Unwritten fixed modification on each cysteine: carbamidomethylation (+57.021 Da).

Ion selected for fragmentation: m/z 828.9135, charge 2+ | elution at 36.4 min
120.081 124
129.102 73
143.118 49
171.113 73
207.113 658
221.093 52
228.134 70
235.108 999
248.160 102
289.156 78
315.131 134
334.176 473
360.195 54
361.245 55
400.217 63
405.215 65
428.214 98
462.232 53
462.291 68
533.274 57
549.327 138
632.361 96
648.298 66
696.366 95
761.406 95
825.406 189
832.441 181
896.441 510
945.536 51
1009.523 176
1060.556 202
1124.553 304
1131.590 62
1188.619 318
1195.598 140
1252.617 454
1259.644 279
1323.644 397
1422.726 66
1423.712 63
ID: SFVAGADIAEM[Oxidation]STLTK
Assignment confidence: 0.99
Mods: oxidation on M11; Elemental formula: C71H117N17O26S; Backbone bonds with an ion: 13 of 15; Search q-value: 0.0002; From protein: short-chain-enoyl-CoA hydratase (crt, B0M9N3); Position in protein: 58-73; Species: Anaerostipes caccae; Precursor neutral mass: 1655.812 Da
Annotation:
248.160 → y2+
361.245 → y3+
462.291 → y4+
549.327 → y5+
696.366 → y6+
825.406 → y7+
896.441 → y8+
1009.523 → y9+
1124.553 → y10+
1195.598 → y11+
1252.617 → y12+
1323.644 → y13+
1422.726 → y14+
235.108 → b2+
334.176 → b3+
405.215 → b4+
462.232 → b5+
533.274 → b6+
648.298 → b7+
129.102 → y1-H2O+
632.361 → y6-CH4SO+
761.406 → y7-CH4SO+
832.441 → y8-CH4SO+
1060.556 → y10-CH4SO+
1131.590 → y11-CH4SO+
1188.619 → y12-CH4SO+
1259.644 → y13-CH4SO+
207.113 → a2+
143.118 → internal VA-CO
171.113 → internal VA
228.134 → internal VAG
315.131 → internal AGAD
120.081 → immonium F

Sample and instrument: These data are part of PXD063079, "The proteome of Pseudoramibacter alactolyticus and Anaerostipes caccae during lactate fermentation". The study's record names Anaerostipes caccae and Pseudoramibacter alactolyticus. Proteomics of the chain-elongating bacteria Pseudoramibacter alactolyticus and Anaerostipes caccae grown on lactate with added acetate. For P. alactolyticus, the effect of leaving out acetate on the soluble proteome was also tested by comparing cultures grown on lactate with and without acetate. Conditions of this sample: material: cells; time: mid-exponential phase. Proteins were proteolysed with trypsin. How were the spectra acquired? On Q Exactive, using HCD.